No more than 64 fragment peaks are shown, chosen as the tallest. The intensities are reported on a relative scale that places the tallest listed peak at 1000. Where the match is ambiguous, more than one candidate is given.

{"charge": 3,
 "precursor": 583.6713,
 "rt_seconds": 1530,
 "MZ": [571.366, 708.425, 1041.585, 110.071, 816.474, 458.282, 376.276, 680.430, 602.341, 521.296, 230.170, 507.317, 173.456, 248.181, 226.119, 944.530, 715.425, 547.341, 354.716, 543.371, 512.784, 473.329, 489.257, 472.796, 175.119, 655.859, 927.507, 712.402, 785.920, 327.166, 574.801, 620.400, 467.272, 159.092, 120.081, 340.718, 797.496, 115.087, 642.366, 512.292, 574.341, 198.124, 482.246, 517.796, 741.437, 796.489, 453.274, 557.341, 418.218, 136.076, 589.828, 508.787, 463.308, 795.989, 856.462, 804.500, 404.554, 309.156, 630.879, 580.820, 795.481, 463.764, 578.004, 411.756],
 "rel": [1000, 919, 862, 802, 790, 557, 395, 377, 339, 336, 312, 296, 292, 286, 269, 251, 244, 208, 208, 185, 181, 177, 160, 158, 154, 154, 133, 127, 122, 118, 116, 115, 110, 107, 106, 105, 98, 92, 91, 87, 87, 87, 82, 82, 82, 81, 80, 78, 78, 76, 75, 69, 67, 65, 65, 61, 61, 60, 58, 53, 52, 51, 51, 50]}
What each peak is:
mz,ion
571.366,b2
708.425,b3
1041.585,y9
110.071,Imm-H
816.474,y7
458.282,b1
680.430,a3
602.341,y5
521.296,y9²⁺
230.170,cleaved tag
226.119,int. PQ
944.530,y8
715.425,y6
354.716,b3²⁺
543.371,a2
512.784,y9-NH3²⁺
489.257,y4
175.119,y1
927.507,y8-NH3
327.166,int. PQT
467.272,b5²⁺
159.092,Imm-W
512.292,y9-H2O²⁺
574.341,b7²⁺
198.124,int. PQ-CO
517.796,b6²⁺
418.218,y3
589.828,y10²⁺
508.787,b6-H2O²⁺
309.156,int. PQT-H2O
630.879,b8²⁺
580.820,y10-H2O²⁺
463.764,y8-H2O²⁺
Likeliest peptide: [TMT6plex]-K[Succinyl]IHPQTIIAGWR (90%)
Calculated mass: 1747.9936 Da; Bonds covered: 10 of 11; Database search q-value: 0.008; Source protein: T-complex protein 1 subunit beta (CCT2, P78371); Position in protein: 120-131; Protein's organism: Homo sapiens; Neutral mass: 1747.992 Da

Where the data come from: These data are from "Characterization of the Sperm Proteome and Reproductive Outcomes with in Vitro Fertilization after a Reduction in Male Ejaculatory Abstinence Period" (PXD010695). Source organism: Homo sapiens. Sample details: material: sperm from semen; clinical group: normal. Enzyme: trypsin. Peptides were fragmented with HCD and the spectra were recorded on Orbitrap Fusion.